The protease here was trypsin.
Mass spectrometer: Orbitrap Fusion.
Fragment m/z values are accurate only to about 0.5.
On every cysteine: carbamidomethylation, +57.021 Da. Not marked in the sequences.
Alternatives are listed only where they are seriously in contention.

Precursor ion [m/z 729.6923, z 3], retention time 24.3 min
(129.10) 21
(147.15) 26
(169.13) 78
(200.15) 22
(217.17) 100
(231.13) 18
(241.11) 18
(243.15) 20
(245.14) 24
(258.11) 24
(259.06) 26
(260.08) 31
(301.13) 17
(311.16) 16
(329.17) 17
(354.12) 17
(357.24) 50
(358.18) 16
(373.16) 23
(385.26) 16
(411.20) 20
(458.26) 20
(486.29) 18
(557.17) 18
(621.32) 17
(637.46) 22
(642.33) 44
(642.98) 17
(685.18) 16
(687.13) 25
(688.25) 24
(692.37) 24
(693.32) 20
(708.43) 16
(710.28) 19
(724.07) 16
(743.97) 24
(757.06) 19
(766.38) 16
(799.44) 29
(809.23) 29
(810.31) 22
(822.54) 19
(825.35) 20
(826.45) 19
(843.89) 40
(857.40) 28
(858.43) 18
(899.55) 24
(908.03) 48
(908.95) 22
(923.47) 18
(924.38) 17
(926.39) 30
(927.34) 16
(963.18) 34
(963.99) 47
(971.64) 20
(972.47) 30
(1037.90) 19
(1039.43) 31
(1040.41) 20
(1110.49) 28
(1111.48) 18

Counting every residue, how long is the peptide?
It has 19 residues.

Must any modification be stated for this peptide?
Negative.

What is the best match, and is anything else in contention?
  IMQEAQNMMALTHTETPLK, 99%

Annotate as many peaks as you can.
y1 at 147.15 | a2 at 217.17 | b2 at 245.14 | y2 at 260.08 | y3 at 357.24 | y3 isotope at 358.18 | b3 at 373.16 | y4 at 458.26 | y11++ at 621.32 | y6 at 688.25 | y13++ at 743.97 | y7 at 825.35 | y15++ at 843.89 | y16++ at 908.03 | y8 at 926.39 | y8 isotope at 927.34 | y17++ at 972.47 | y18++ at 1037.90 | y9 at 1039.43 | y9 isotope at 1040.41 | y10 at 1110.49 | y10 isotope at 1111.48

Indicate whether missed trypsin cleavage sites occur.
It has none.

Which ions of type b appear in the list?
b2 and b3.

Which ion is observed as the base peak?
m/z 217.17 is assigned as a2, that is, the first 2 residues (IM), charge 1+, minus CO.

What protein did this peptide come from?
Cell division cycle 5, isoform A (Cdc5, Q9W0R0, Drosophila melanogaster), residues 355 to 373.